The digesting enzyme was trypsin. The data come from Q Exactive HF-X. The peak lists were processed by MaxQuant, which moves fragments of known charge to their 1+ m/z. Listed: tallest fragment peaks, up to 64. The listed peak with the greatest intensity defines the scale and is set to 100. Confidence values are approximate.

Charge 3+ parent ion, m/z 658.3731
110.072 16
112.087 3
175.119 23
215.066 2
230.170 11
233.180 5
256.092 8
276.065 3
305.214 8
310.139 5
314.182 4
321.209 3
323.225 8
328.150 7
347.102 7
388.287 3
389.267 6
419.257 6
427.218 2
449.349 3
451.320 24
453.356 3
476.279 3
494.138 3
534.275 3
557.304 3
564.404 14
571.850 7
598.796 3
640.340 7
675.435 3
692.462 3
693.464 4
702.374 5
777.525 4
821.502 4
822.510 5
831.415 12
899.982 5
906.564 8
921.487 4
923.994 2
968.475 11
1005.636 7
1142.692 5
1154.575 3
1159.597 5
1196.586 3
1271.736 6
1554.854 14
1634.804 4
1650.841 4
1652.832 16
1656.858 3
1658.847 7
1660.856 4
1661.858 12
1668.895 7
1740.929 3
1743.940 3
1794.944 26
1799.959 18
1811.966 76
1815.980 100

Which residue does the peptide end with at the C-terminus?
Arginine, symbol R.

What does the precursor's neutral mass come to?
1972.097 Da, i.e. (m/z − 1.00728) × 3.

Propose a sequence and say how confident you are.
{"[+304.2071]-NGPEEHVEAVK[+304.2071]R": "99%"}

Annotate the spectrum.
110.07 is Imm-H; 112.09 is Imm-R-NH3; 175.12 is y1; 305.21 is tag ion; 389.27 is y4(2+); 419.26 is b1; 476.28 is b2; 534.28 is b7(2+); 571.85 is y7(2+); 598.80 is b8(2+); 702.37 is b4; 777.53 is y4; 831.42 is b5; 906.56 is y5; 968.48 is b6; 1005.64 is y6; 1142.69 is y7; 1196.59 is b8; 1271.74 is y8; 1554.85 is y11

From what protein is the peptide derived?
Alanyl-tRNA editing protein Aarsd1 isoform X1 (AARSD1, A0A9F2PME3), residues 265 to 276.

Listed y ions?
y1, y4, y5, y6, y7, y8 and y11.